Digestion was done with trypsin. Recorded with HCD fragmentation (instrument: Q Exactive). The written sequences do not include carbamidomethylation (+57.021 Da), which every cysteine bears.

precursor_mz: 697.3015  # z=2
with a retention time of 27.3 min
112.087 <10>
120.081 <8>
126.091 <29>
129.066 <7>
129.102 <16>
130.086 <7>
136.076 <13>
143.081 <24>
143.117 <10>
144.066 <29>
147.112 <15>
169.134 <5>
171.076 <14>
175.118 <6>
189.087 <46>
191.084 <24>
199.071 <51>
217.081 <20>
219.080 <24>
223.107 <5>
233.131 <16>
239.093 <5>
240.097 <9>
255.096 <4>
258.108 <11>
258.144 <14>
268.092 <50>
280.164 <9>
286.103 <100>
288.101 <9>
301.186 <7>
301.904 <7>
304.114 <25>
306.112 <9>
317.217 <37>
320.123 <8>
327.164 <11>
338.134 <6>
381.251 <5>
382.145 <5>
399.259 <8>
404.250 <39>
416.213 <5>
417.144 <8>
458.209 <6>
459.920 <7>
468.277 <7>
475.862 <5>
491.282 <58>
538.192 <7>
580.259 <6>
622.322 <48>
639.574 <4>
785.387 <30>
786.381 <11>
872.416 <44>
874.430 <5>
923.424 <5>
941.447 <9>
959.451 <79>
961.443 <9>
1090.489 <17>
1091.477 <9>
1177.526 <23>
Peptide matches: {"DTSMSSYMSSK(ac)K": "90%"}
Bonds covered: 10 of 11
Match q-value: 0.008
Observed mass: 1392.588 Da
Residues whose order the peaks leave open: D1-T2
Annotation: b3-H2O+ = 286.103; y8+ = 959.451; y4+ = 491.282; b2-H2O+ = 199.071; y5+ = 622.322; a2+ = 189.087; y7+ = 872.416; y3+ = 404.250; y2+ = 317.217; y6+ = 785.387; Imm-K(ac)-NH3 = 126.091; b3+ = 304.114; internal SM-CO = 191.084; internal SM = 219.080; y10+ = 1177.526; b2+ = 217.081; y9+ = 1090.489; y1-H2O+ = 129.102; y1+ = 147.112; internal SK(ac) = 258.144; Imm-Y = 136.076; Imm-K(ac) = 143.117; internal SMS-H2O = 288.101; internal SMS = 306.112; y8-H2O+ = 941.447; b4-H2O+ = 417.144; internal SSY-H2O = 320.123; y1-NH3+ = 130.086; y10-H2O++ = 580.259; internal SSY = 338.134; internal SYM = 382.145